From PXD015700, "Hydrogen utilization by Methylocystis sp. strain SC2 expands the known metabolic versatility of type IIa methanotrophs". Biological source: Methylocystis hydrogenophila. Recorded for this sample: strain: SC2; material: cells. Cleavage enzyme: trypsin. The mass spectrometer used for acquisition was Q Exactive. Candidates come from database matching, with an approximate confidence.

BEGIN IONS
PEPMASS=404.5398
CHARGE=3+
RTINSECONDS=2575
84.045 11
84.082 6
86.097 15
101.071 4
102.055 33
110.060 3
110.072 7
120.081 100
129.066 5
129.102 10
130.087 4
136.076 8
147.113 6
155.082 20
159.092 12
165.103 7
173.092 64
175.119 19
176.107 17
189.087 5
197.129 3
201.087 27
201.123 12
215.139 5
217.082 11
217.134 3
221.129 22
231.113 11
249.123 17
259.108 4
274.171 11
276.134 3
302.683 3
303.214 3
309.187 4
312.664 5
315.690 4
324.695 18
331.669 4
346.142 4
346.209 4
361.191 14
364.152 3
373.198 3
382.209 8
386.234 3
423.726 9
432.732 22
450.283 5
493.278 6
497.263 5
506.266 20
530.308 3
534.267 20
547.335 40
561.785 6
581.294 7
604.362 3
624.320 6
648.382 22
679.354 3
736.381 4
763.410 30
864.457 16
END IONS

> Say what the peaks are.
ion	m/z
y1 +R	175.119
y2 +K	303.214
y3 +F	450.283
y4 +P	547.335
y4^2+	274.171
y5 +T	648.382
y5^2+	324.695
y6 +D	763.410
y6^2+	382.209
y7 +T	864.457
y7^2+	432.732
y8^2+ +F	506.266
b2 +AE	201.087
y3-NH3^2+	217.134
y4-NH3	530.308
y5-H2O^2+	315.690
y7-H2O^2+	423.726
y8-H2O^2+	497.263
y9-H2O^2+	561.785
a2	173.092
internal TD-CO	189.087
internal TD	217.082
internal FT-CO	221.129
internal FT-H2O	231.113
internal FT	249.123
internal FTD-H2O	346.142
internal FTD	364.152
imm. E-H2O	84.045
imm. K-NH3	84.082
imm. E	102.055
imm. F	120.081

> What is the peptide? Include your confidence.
- AEFTDTPFKR: near certain, 99%

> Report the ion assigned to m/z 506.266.
m/z 506.266, ion y8^2+, the last 8 residues (FTDTPFKR), charge 2+.